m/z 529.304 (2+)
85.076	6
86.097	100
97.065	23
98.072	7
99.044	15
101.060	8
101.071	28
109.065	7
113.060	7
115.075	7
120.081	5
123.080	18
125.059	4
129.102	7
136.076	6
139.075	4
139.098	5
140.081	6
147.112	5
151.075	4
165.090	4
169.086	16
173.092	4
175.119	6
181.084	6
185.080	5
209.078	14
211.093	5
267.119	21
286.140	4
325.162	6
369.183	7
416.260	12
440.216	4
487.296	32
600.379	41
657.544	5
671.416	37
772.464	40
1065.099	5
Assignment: DGLTALAAAVR 99%
PTMs: none
Formula: C45H80N14O15
Cleavages seen: 6 of 10
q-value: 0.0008
Precursor neutral mass: 1056.593 Da
Order taken from the database: D1-L3, A8-V10
Matched peaks: 175.119 [y1], 416.260 [y4], 487.296 [y5], 600.379 [y6], 671.416 [y7], 772.464 [y8], 286.140 [b3], 440.216 [b5-H2O], 173.092 [int TA], 86.097 [immonium L/I]

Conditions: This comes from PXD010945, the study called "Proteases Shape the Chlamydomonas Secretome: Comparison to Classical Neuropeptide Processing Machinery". In terms of species, the sample is from Chlamydomonas reinhardtii. The sample: material: soluble secretome of mating gametes; extract: SDS-PAGE gel slice, tryptic digest. Cleaved with trypsin. Data acquired on Orbitrap Fusion.